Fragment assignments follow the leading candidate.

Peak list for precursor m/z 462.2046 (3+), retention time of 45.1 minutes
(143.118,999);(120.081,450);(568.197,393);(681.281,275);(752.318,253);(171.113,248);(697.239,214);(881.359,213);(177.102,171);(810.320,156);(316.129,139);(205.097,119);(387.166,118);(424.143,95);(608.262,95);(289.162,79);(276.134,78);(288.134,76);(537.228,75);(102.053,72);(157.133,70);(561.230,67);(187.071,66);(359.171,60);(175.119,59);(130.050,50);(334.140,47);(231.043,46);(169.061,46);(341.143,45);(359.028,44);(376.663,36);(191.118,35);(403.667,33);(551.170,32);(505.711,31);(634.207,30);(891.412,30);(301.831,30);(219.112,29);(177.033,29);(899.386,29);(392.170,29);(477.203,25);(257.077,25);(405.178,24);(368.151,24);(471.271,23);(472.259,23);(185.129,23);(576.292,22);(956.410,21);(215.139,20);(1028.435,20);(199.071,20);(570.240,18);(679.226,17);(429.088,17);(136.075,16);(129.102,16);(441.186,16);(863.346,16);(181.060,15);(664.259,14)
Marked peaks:
mz,ion
175.12,y1 +R
289.16,y2 +N
697.24,y3 +C(gsh)
810.32,y4 +I
881.36,y5 +A
441.19,y5^2+
1028.44,y6 +F
171.11,b2 +GL
679.23,y3-18
143.12,a2
157.13,int. AI-28
169.06,int. EG-18
177.10,int. GF-28
185.13,int. AI
187.07,int. EG
191.12,int. FA-28
205.10,int. GF
219.11,int. FA
276.13,int. GFA
316.13,int. EGF-18
334.14,int. EGF
405.18,int. EGFA
120.08,immonium F
Plausible peptides:
1) GLEGFAIC(gsh)NR [good]
PTMs: glutathionylation on C8; Molecular formula: C56H89N17O20S2; Monoisotopic mass: 1383.5911 Da; Precursor error: +0.6 ppm; Intensity explained: 58%; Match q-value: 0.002; Order not fixed by the main ion series: G1-L2, E3-G4

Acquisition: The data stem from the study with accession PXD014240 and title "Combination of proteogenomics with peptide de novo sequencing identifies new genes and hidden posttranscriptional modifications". Biological source: Sordaria macrospora. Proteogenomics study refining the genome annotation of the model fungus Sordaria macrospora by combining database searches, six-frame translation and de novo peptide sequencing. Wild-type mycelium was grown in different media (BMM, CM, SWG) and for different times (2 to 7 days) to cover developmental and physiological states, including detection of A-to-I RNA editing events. Experimental condition: strain: R19027 (wild type); genotype: wild type; genome: PRJNA391581; material: mycelium; time: 7 days; medium: BMM liquid medium; method: trypsin digestion, pH 8. Proteolysis: trypsin.